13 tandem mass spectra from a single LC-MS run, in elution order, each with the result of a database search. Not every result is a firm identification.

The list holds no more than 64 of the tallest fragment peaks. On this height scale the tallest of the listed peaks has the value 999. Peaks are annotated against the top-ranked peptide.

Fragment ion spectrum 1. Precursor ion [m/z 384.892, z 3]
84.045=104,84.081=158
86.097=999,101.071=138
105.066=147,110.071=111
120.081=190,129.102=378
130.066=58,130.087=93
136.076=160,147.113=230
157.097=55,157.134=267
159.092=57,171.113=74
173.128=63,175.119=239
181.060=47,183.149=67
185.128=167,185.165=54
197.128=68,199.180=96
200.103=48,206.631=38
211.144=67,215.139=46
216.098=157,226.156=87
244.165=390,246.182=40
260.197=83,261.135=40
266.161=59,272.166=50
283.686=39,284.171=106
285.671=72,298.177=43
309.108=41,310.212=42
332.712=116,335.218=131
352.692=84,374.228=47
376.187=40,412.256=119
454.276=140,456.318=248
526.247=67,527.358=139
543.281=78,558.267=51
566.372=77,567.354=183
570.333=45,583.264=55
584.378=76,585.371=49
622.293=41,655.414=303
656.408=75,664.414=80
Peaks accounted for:
147.113 → y1
244.165 → y2
412.256 → y4
206.631 → y4^2
226.156 → b2
129.102 → y1-18
130.087 → y1-17
298.177 → y3-17
105.066 → b2-17^2
84.045 → immonium Q-17
84.081 → immonium K-17
86.097 → immonium L/I
101.071 → immonium Q
159.092 → immonium W
Proposed sequence: KPLSWQPAPK at M+1 50%
Observed mass: 1151.654 Da (M+1 peak)

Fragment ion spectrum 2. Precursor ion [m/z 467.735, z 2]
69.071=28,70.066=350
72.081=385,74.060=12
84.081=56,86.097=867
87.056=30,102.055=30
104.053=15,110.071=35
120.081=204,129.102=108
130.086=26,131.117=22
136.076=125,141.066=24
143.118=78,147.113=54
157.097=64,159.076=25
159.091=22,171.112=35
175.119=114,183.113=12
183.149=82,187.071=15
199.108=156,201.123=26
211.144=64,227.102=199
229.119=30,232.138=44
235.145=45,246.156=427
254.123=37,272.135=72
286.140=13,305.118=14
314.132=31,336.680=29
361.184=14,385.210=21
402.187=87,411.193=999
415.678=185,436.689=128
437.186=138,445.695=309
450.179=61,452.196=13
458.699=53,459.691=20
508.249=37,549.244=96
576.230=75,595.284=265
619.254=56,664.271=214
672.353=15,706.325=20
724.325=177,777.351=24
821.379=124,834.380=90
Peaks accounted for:
175.119 → y1
246.156 → y2
361.184 → y3
508.249 → y4
595.284 → y5
724.325 → y6
821.379 → y7
411.193 → y7^2
211.144 → b2
402.187 → y7-18^2
183.149 → a2
159.076 → int. DA-28
187.071 → int. DA
199.108 → int. PE-28
227.102 → int. PE
314.132 → int. PES
576.230 → int. PESFD
70.066 → immonium P
86.097 → immonium L/I
102.055 → immonium E
120.081 → immonium F
Proposed sequence: IPESFDAR 99%
Intensity explained: 60%
Observed mass: 933.455 Da

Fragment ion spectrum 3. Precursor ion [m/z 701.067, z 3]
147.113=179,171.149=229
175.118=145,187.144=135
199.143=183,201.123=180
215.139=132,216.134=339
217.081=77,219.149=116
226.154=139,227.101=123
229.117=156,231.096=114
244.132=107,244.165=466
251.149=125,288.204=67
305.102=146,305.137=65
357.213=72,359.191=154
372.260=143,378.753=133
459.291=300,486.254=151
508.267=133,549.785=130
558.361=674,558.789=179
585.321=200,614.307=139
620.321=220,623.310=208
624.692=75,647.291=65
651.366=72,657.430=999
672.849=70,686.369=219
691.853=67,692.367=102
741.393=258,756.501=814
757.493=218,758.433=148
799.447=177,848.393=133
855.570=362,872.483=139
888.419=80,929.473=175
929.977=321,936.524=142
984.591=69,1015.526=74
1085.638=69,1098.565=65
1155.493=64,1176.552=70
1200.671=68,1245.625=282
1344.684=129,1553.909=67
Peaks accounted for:
147.113 → y1
244.165 → y2
372.260 → y3
459.291 → y4
558.361 → y5
657.430 → y6
756.501 → y7
378.753 → y7^2
855.570 → y8
984.591 → y9
1085.638 → y10
1200.671 → y11
651.366 → y12^2
758.433 → y14^2
872.483 → y16^2
936.524 → y17^2
624.692 → y17^3
229.117 → b2
357.213 → b3
486.254 → b4
585.321 → b5
686.369 → b6
799.447 → b7
1015.526 → b9
508.267 → b9^2
558.789 → b10^2
1245.625 → b11
623.310 → b11^2
1344.684 → b12
672.849 → b12^2
226.154 → y2-18
1098.565 → b10-18
549.785 → b10-18^2
614.307 → b11-18^2
201.123 → a2
171.149 → int. VV-28
187.144 → int. TI-28
199.143 → int. VV
215.139 → int. TI
216.134 → int. SK
217.081 → int. TD
231.096 → int. TE
Proposed sequence: IDKEVTITDTEVVVVSKPK at M+1 99%
Intensity explained: 75%
Source protein: Smoothelin domain-containing protein (PSYICH_LOCUS10313, A0A9P0CW00)
Protein positions: 1442-1460
Taxon: Psylliodes chrysocephalus
Observed mass: 2100.179 Da (M+1 peak)

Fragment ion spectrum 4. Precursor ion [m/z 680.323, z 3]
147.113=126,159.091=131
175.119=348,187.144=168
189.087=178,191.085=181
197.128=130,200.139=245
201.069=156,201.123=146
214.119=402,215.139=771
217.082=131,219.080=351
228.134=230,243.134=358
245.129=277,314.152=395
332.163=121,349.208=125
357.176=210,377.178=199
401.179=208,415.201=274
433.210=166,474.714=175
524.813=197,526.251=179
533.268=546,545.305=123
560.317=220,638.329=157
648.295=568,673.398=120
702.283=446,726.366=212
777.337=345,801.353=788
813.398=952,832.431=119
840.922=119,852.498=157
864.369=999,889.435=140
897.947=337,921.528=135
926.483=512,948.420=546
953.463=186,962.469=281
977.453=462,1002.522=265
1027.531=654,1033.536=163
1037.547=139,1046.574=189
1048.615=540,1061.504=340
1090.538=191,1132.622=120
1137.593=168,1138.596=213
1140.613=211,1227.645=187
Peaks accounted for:
175.119 → y1
377.178 → y3
533.268 → y5
648.295 → y6
777.337 → y7
864.369 → y8
977.453 → y9
1090.538 → y10
702.283 → b6
801.353 → b7
401.179 → b7^2
948.420 → b8
474.714 → b8^2
1061.504 → b9
Proposed sequence: HTYGDQVFLISEN(+0.98)GVSDR at M+1 70%
Observed mass: 2037.947 Da (M+1 peak)

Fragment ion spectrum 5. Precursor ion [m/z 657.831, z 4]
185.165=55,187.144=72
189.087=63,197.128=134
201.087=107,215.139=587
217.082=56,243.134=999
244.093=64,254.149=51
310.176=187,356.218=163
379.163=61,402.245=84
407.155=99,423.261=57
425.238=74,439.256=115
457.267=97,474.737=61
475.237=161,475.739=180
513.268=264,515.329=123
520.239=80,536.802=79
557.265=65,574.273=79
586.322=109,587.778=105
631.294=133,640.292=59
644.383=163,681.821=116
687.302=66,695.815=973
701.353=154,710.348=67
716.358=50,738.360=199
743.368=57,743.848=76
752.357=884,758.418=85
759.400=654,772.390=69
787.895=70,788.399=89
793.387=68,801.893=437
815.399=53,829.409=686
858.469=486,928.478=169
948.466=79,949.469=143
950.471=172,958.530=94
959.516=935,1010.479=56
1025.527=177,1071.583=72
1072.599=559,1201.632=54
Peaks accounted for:
310.176 → y2
423.261 → y3
586.322 → y4
701.353 → y5
772.390 → y6
829.409 → y7
928.478 → y8
1025.527 → y9
513.268 → y9^2
217.082 → b2
1010.479 → b9
574.273 → b10^2
631.294 → b11^2
695.815 → b12^2
752.357 → b13^2
801.893 → b14^2
687.302 → b12-17^2
743.848 → b13-17^2
189.087 → a2
244.093 → int. GAD
254.149 → int. PVG
407.155 → int. GADY
439.256 → int. ELVP
Proposed sequence: DTDTVHVELHNELVPVGADYIYK at M+1 99%
Intensity explained: 40%
Source protein: Vitellogenin domain-containing protein (PSYICH_LOCUS4632, A0A9P0G871)
Protein positions: 2748-2770
Taxon: Psylliodes chrysocephalus
Observed mass: 2627.295 Da (M+1 peak)

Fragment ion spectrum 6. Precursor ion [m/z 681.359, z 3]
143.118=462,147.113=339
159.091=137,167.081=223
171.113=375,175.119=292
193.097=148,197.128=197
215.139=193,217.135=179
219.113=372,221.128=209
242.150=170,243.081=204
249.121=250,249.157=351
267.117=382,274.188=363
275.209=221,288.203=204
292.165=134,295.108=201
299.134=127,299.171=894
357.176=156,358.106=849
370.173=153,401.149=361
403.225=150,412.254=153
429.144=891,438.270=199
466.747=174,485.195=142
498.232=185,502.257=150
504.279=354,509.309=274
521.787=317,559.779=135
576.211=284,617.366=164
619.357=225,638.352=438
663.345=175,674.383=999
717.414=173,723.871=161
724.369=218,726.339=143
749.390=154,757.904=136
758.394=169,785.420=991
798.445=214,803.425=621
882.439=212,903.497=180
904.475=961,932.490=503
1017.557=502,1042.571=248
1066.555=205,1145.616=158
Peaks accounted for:
175.119 → y1
274.188 → y2
504.279 → y4
617.366 → y5
674.383 → y6
803.425 → y7
904.475 → y8
1017.557 → y9
1145.616 → y10
171.113 → b2
299.171 → b3
412.254 → b4
785.420 → y7-18
143.118 → a2
299.134 → int. PSN
357.176 → int. QID
370.173 → int. PSNA
498.232 → int. PSNAQ
Proposed sequence: GLQIDPSNAQLTEGLTEVR at M+1 98%
Intensity explained: 41%
Source protein: Stress-induced-phosphoprotein 1 (PSYICH_LOCUS12212, A0A9P0D9B6)
Protein positions: 98-116
Taxon: Psylliodes chrysocephalus
Observed mass: 2041.055 Da (M+1 peak)

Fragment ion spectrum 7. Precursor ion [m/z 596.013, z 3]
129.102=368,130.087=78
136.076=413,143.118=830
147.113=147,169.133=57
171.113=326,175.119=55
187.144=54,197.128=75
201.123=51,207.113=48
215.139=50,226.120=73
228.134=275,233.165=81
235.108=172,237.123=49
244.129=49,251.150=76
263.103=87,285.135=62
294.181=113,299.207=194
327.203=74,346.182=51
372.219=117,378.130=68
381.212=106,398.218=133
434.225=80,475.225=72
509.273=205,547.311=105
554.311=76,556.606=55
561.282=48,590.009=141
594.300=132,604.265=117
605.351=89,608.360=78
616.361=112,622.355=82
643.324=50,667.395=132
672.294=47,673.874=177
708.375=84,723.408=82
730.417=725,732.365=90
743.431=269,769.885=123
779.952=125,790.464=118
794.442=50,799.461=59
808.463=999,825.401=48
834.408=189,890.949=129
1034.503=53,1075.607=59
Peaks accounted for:
147.113 → y1
294.181 → y2
381.212 → y3
509.273 → y5
622.355 → y6
723.408 → y7
794.442 → y8
1075.607 → y11
616.361 → y12^2
673.874 → y13^2
730.417 → y14^2
779.952 → y15^2
171.113 → b2
228.134 → b3
327.203 → b4
808.463 → b8
129.102 → y1-18
130.087 → y1-17
799.461 → y16-18^2
790.464 → b8-18
143.118 → a2
299.207 → a4
590.009 → prec-18^3
187.144 → int. TI-28
197.128 → int. TI-18
207.113 → int. SF-28
215.139 → int. TI
226.120 → int. AAT-18
235.108 → int. SF
244.129 → int. AAT
Proposed sequence: GLGVLDRPLAATIGASFK 99%
Intensity explained: 64%
Source protein: Uncharacterized protein (PSYICH_LOCUS2671, A0A9P0G995)
Protein positions: 177-194
Taxon: Psylliodes chrysocephalus
Observed mass: 1785.017 Da

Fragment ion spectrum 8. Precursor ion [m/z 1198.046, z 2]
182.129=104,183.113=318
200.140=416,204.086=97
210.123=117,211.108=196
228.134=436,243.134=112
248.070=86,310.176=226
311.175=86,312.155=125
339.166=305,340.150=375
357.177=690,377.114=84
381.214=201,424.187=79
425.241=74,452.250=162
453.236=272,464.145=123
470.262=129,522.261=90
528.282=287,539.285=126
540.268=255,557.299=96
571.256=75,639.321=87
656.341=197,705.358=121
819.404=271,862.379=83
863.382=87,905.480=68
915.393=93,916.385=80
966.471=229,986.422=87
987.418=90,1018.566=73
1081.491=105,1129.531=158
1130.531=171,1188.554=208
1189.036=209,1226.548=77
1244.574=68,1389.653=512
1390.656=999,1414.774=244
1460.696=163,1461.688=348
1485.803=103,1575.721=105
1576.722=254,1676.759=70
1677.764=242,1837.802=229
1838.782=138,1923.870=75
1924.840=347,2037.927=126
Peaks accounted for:
310.176 → y2
381.214 → y3
528.282 → y4
656.341 → y5
819.404 → y6
966.471 → y7
1129.531 → y8
1389.653 → y10
1460.696 → y11
1575.721 → y12
1676.759 → y13
228.134 → b2
357.177 → b3
470.262 → b4
557.299 → b5
639.321 → y5-17
210.123 → b2-18
211.108 → b2-17
339.166 → b3-18
340.150 → b3-17
452.250 → b4-18
453.236 → b4-17
539.285 → b5-18
540.268 → b5-17
915.393 → b8-18
986.422 → b9-18
987.418 → b9-17
200.140 → a2
243.134 → int. EL
248.070 → int. SC(+57.02)
377.114 → int. C(+57.02)TD
424.187 → int. PYY
464.145 → int. SC(+57.02)TD
571.256 → int. PYYF
862.379 → int. PYYFYQ
863.382 → int. PYYFYQ M+1
1130.531 → y8 M+1
1390.656 → y10 M+1
1461.688 → y11 M+1
1576.722 → y12 M+1
1677.764 → y13 M+1
Proposed sequence: QVELSC(+57.02)TDAPYYFYQFAYK at M+2 99%
Intensity explained: 74%
Observed mass: 2394.077 Da (M+2 peak)

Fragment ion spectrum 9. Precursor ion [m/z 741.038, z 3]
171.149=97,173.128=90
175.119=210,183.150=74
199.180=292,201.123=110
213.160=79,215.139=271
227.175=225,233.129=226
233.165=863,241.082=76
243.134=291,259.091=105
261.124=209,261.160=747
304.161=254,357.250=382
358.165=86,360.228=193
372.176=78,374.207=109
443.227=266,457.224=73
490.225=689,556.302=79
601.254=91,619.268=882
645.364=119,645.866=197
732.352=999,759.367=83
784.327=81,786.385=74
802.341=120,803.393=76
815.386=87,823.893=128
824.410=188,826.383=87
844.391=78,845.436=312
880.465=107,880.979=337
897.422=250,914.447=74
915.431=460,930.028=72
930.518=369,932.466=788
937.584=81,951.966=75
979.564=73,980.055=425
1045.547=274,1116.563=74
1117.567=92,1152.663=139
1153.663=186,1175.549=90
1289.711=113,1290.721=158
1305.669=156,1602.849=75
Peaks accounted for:
175.119 → y1
304.161 → y2
490.225 → y4
619.268 → y5
732.352 → y6
845.436 → y7
932.466 → y8
1045.547 → y9
1305.669 → y11
227.175 → b2
844.391 → b7
915.431 → b8
1175.549 → b10
601.254 → y5-18
358.165 → y6-17^2
826.383 → b7-18
897.422 → b8-18
199.180 → a2
173.128 → int. LS-28
201.123 → int. LS
215.139 → int. LE-28
233.129 → int. PY-28
241.082 → int. EE-18
243.134 → int. LE
259.091 → int. EE
261.124 → int. PY
372.176 → int. LEE
374.207 → int. PYL
Proposed sequence: ILEEEETAPYLSLIEGEER at M+1 99%
Intensity explained: 55%
Source protein: Proteasome subunit alpha type (PSYICH_LOCUS2508, A0A9P0G5Y6)
Protein positions: 223-241
Taxon: Psylliodes chrysocephalus
Observed mass: 2220.092 Da (M+1 peak)

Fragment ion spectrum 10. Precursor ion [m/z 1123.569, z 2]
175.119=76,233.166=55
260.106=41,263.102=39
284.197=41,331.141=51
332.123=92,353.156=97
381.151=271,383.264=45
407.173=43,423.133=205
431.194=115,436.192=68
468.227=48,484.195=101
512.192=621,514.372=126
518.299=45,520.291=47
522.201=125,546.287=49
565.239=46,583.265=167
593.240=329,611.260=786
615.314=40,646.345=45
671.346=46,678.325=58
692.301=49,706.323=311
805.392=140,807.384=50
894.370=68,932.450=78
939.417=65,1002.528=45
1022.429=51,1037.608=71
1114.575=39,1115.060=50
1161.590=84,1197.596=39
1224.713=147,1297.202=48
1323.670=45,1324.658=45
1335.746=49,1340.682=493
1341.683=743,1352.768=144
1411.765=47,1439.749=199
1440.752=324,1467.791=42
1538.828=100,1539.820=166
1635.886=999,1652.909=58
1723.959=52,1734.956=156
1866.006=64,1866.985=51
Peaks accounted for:
646.345 → y6
1002.528 → y9
1341.683 → y12
671.346 → y12^2
1440.752 → y13
1539.820 → y14
1652.909 → y15
1723.959 → y16
263.102 → b2
423.133 → b3
522.201 → b4
593.240 → b5
706.323 → b6
805.392 → b7
1323.670 → y12-18
1324.658 → y12-17
1635.886 → y15-17
1114.575 → prec-17^2
260.106 → int. C(+57.02)V
284.197 → int. VAL
468.227 → int. PNQQ
Proposed sequence: DFC(+57.02)VALVVPNQQN(+0.98)LEDLAAK at M+1 50%; alternatively DFC(+57.02)VALVVPNQQ(+0.98)NLEDLAAK at M+1 15%; alternatively DFC(+57.02)VALVVPNQQNLEDLAAK at M+2 10%; alternatively DFC(+57.02)VALVVPN(+0.98)QQNLEDLAAK at M+1 5%
Deamidation and a 13C precursor both add about 1 Da.
Source protein: long-chain-fatty-acid--CoA ligase (PSYICH_LOCUS6098, A0A9P0CQP0)
Protein positions: 617-636
Taxon: Psylliodes chrysocephalus
Observed mass: 2245.123 Da (M+1 peak)

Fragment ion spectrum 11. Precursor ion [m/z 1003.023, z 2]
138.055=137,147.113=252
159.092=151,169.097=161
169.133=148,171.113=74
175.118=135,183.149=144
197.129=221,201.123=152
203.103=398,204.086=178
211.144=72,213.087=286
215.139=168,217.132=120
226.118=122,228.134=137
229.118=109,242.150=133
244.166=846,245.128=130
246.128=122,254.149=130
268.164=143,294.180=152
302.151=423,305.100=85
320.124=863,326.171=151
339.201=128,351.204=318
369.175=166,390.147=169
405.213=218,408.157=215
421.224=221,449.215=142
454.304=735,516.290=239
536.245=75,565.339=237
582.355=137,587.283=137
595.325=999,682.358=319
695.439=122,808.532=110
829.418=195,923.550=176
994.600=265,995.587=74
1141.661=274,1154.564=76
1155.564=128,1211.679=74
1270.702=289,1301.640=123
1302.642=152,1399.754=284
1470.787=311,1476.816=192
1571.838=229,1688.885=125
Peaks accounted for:
147.113 → y1
244.166 → y2
454.304 → y4
582.355 → y5
695.439 → y6
808.532 → y7
923.550 → y8
994.600 → y9
1141.661 → y10
1270.702 → y11
1399.754 → y12
1470.787 → y13
1571.838 → y14
320.124 → b3
565.339 → y5-17
587.283 → b6-18
339.201 → int. LQP
Proposed sequence: FGDLTAEEFADLLQPLPK at M+1 99%
Intensity explained: 39%
Source protein: Uncharacterized protein (PSYICH_LOCUS6375, A0A9P0CXR4)
Protein positions: 329-346
Taxon: Psylliodes chrysocephalus
Observed mass: 2004.031 Da (M+1 peak)

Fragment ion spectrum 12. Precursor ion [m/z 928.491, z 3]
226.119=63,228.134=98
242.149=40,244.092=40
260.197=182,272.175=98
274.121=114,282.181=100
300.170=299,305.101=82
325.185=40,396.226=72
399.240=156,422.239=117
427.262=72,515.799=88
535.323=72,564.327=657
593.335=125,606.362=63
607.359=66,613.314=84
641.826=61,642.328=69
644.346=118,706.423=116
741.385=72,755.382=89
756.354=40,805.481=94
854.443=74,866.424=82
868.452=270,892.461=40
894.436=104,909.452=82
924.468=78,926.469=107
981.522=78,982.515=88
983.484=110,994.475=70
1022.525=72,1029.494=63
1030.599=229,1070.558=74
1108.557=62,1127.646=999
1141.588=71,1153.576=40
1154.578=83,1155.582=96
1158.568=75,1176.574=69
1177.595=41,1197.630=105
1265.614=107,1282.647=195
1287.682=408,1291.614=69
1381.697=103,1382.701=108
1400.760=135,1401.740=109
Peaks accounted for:
260.197 → y2
593.335 → y5
706.423 → y6
805.481 → y7
1030.599 → y9
515.799 → y9^2
1127.646 → y10
564.327 → y10^2
1287.682 → y11
644.346 → y11^2
1400.760 → y12
300.170 → b2
399.240 → b3
741.385 → b6
926.469 → b8
1154.578 → b10
1282.647 → b12
1381.697 → b13
909.452 → b8-17
1022.525 → b9-17
1265.614 → b12-17
272.175 → a2
226.119 → int. PQ
228.134 → int. QV
242.149 → int. QL
244.092 → int. DAG
274.121 → int. IC(+57.02)
325.185 → int. PQV
422.239 → int. PPQV
535.323 → int. PPQVL
606.362 → int. PPQVLA
1155.582 → b10 M+1
1382.701 → b13 M+1
Proposed sequence: LWVLDNGQLDAGVIC(+57.02)PPQVLAFDLK at M+2 99%
Intensity explained: 68%
Source protein: Uncharacterized protein (PSYICH_LOCUS9629, A0A9P0CRR5)
Protein positions: 173-197
Taxon: Psylliodes chrysocephalus
Observed mass: 2782.451 Da (M+2 peak)

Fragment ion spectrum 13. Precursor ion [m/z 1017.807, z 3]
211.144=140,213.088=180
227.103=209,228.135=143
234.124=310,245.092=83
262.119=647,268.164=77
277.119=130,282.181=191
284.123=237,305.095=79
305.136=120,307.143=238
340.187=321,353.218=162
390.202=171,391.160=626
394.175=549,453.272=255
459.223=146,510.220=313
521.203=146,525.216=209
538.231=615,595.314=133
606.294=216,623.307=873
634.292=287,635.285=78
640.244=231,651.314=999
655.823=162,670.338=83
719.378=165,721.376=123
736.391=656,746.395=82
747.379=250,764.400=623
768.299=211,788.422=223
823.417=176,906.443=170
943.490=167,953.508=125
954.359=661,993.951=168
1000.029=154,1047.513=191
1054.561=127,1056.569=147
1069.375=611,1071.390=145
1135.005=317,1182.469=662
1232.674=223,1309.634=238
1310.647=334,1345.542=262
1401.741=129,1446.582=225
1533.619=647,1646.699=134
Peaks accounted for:
307.143 → y2
394.175 → y3
525.216 → y4
640.244 → y5
768.299 → y6
954.359 → y8
1182.469 → y10
1345.542 → y11
1446.582 → y12
1533.619 → y13
1646.699 → y14
262.119 → b2
391.160 → b3
538.231 → b4
651.314 → b5
764.400 → b6
1047.513 → b9
245.092 → b2-17
521.203 → b4-17
634.292 → b5-17
746.395 → b6-18
747.379 → b6-17
234.124 → a2
211.144 → int. IP
213.088 → int. PD
277.119 → int. FE
284.123 → int. PDA
390.202 → int. EFL
Proposed sequence: NFEFLIPDAP(+15.99)ELISTYLDGEQDMSC(+57.02)K at M+3 95%
Intensity explained: 55%
Source protein: Coatomer subunit beta (PSYICH_LOCUS3180, A0A9P0CI17)
Protein positions: 166-191
Taxon: Psylliodes chrysocephalus
Observed mass: 3050.399 Da (M+3 peak)

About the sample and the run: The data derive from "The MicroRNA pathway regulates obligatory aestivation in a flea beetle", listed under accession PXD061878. The sample was prepared from Psylliodes chrysocephalus. The sample: material: whole body, adult females (pool of 4). Proteins were proteolysed with trypsin. Instrument used: Q Exactive. Fragmentation used: HCD.